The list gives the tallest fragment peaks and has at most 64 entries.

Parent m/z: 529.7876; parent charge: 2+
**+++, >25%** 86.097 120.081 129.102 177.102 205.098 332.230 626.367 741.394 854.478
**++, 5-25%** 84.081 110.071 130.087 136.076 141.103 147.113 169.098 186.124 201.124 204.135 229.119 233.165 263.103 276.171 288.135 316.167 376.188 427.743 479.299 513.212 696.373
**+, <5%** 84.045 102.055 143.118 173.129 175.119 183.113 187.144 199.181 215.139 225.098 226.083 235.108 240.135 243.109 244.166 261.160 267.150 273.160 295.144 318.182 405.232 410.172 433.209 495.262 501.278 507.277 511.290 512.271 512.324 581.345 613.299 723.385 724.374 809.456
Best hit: (+42.01)-KFDKFFGK
Chance of being right: 0.95
Precursor mass error: +0.9 ppm | Explained intensity: 36% | Cleavages seen: 4 of 7 | Order not shown by the fragments: K1-F2, K4-F6
Marked peaks:
741.39  y6
120.08  imm(F)
626.37  y5
129.10  y1-H2O
84.08  imm(K-NH3)
186.12  y2-H2O
204.14  y2
147.11  y1
130.09  y1-NH3
143.12  a1
318.18  b2
723.39  y6-H2O
433.21  b3
724.37  y6-NH3

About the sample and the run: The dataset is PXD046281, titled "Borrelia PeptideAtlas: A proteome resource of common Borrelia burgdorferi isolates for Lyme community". Sample origin: Borreliella burgdorferi. Conditions of this sample: run type: fraction series; strain: B31-5A4; extract: total proteome, high pH reversed-phase fractionation; fraction: fraction 7.